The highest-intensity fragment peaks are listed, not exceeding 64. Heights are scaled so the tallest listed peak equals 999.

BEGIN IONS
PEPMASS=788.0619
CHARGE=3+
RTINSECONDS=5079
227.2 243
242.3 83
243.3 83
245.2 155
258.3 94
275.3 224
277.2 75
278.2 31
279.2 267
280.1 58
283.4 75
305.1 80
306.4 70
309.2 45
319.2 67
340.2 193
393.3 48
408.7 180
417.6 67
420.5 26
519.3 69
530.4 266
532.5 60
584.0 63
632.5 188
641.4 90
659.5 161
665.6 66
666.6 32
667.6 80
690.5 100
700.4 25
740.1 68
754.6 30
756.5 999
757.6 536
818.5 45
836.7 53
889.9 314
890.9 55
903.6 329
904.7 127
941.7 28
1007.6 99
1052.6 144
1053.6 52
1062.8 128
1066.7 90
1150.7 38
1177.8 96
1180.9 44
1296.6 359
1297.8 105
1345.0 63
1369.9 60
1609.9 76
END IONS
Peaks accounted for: 530.4 = y4, 659.5 = y5, 756.5 = y6, 903.6 = y7, 1066.7 = y8, 420.5 = b1, 519.3 = b2, 632.5 = b3, 1052.6 = b6, 1296.6 = b8, 641.4 = y5-H2O, 1150.7 = b7-NH3, 757.6 = y6+i, 904.7 = y7+i, 1053.6 = b6+i, 1297.8 = b8+i
Call: (+304.21)-DVIQEYDEYFPEILER, probability 0.99
Modified residues: an iTRAQ 8-plex tag on the N-terminus | Elemental formula: C101[13C]7H160N23[15N]O35 | Calculated monoisotopic mass: 2361.1683 Da | Mass error: -1.9 ppm | Bonds covered: 9 of 15

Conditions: The sample was prepared from Rattus rattus. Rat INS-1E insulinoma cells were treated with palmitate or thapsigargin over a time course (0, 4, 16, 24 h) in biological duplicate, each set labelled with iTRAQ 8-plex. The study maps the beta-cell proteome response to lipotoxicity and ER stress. Sample details: material: INS-1E insulinoma cells; strain: INS-1E. Digestion protease: trypsin. Instrument: LTQ Orbitrap Velos (fragmentation by CID). Expect fragment mass errors of up to 0.5 m/z.